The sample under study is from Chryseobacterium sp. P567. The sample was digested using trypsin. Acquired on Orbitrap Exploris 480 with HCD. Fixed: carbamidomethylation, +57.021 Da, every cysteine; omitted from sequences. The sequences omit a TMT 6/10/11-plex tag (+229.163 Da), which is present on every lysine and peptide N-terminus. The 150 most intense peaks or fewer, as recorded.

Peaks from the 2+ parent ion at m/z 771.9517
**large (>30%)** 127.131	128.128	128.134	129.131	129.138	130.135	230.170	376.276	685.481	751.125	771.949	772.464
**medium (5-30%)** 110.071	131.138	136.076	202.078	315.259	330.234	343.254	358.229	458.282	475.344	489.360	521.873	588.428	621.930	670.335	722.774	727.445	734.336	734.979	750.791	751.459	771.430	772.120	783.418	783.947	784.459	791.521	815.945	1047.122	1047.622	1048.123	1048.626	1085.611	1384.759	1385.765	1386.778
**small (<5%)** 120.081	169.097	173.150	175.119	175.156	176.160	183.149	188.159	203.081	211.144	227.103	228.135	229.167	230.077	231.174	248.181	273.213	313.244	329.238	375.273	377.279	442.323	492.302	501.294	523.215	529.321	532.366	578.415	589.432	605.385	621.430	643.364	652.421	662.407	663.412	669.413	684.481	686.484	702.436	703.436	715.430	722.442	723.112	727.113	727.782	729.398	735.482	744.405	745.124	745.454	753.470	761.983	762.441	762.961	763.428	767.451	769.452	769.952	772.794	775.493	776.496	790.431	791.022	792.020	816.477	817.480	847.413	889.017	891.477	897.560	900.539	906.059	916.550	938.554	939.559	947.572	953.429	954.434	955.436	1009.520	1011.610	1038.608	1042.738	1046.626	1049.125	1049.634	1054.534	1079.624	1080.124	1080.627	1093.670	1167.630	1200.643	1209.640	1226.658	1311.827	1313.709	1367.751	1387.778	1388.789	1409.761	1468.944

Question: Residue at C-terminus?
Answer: Lysine, i.e. K.

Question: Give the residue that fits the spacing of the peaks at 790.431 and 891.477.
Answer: Here the gap is 101.046, a match for threonine (T) with its residue mass of 101.048.

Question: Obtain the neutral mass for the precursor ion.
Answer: 1541.889 Da, where the mass equals 2 times (m/z − 1.00728).

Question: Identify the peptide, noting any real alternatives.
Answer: IN(deam)ANFTYIK
Posterior probability: 99%

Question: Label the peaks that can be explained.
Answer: 376.276 -> y(1), 489.360 -> y(2), 652.421 -> y(3), 753.470 -> y(4), 900.539 -> y(5), 1085.611 -> y(7), 1200.643 -> y(8), 343.254 -> b(1), 458.282 -> b(2), 529.321 -> b(3), 643.364 -> b(4), 790.431 -> b(5), 891.477 -> b(6), 1054.534 -> b(7), 1167.630 -> b(8), 315.259 -> a(1), 763.428 -> precursor-17^2, 771.949 -> precursor^2, 120.081 -> Imm-F, 136.076 -> Imm-Y, 230.170 -> tag ion, 127.131 -> reporter, 128.128 -> reporter, 128.134 -> reporter, 129.131 -> reporter, 129.138 -> reporter, 130.135 -> reporter, 131.138 -> reporter, 231.174 -> tag ion M+1, 377.279 -> y(1) M+1

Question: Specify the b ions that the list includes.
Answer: b1, b2, b3, b4, b5, b6, b7 and b8.

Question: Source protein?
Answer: Efflux RND transporter periplasmic adaptor subunit (EU348_18565, A0A411DRV0, Chryseobacterium indologenes), residues 168 to 176 (other genes whose proteins hold it: 1).

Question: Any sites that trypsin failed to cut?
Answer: The peptide contains none.